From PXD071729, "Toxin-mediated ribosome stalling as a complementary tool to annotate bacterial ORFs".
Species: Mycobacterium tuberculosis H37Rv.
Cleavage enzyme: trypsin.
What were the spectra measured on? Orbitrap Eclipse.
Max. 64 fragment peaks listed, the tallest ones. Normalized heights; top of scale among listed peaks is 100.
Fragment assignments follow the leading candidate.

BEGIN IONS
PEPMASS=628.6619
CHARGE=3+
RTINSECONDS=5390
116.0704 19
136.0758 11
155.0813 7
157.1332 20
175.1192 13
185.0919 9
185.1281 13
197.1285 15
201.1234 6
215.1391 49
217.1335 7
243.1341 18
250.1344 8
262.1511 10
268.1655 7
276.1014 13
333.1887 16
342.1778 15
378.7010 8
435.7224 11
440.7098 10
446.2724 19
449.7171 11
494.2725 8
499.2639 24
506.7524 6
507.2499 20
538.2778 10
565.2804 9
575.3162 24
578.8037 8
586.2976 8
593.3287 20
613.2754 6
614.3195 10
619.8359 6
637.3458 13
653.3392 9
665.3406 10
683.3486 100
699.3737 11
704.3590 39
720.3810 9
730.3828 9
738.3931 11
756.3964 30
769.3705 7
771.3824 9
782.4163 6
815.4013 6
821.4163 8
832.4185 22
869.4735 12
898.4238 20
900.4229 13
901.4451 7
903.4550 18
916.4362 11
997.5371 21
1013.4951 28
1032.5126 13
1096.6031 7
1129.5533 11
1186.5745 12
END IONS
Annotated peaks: {"175.12": "y1+", "262.15": "y2+", "333.19": "y3+", "446.27": "y4+", "575.32": "y5+", "704.36": "y6+", "832.42": "y7+", "903.46": "y8+", "1129.55": "y10+", "565.28": "y10++", "1186.57": "y11+", "185.13": "b2+", "157.13": "a2+"}
Possible peptides: {"ALLSLEAGPEAQEELASR": "confident"}
Modified residues: none | Mass error: +0.1 ppm | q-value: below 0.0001 | Protein's organism: Mycobacterium tuberculosis | Stretches of unproven order: A1-L2, L3-A7, P9-E10
Apparently also in the isolation window: ELPFGVHVTC[+57.0215]P/2 at m/z 628.31, with y1+ 116.07, b2+ 243.13, y2+ 276.10, y5+ 613.28, y7+ 769.37, y8+ 916.44, y9+ 1013.50